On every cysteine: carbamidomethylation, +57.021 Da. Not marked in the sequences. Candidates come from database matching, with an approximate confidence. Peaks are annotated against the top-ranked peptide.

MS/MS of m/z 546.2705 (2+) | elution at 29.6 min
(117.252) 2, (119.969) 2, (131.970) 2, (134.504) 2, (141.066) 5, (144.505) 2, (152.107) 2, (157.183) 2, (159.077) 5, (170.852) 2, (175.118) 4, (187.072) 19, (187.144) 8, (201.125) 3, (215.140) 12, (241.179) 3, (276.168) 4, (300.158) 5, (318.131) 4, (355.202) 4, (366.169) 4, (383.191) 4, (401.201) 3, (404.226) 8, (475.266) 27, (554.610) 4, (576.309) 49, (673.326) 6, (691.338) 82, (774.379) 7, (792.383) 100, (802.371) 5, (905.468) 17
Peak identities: [(175.118, "y1"), (276.168, "y2"), (404.226, "y3"), (475.266, "y4"), (576.309, "y5"), (691.338, "y6"), (792.383, "y7"), (905.468, "y8"), (187.072, "b2"), (300.158, "b3"), (401.201, "b4"), (673.326, "y6-H2O"), (774.379, "y7-H2O"), (383.191, "b4-H2O"), (159.077, "a2"), (187.144, "LT-CO internal"), (215.140, "LT internal"), (318.131, "TDT internal")]
Top hit: ADLTDTAQTR
Posterior probability: 99%
Modifications: none; Taxon: Homo sapiens; Precursor neutral mass: 1090.526 Da; Residues whose order the peaks leave open: A1-D2

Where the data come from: The sample originates from Homo sapiens. Ion dissociation was performed by HCD.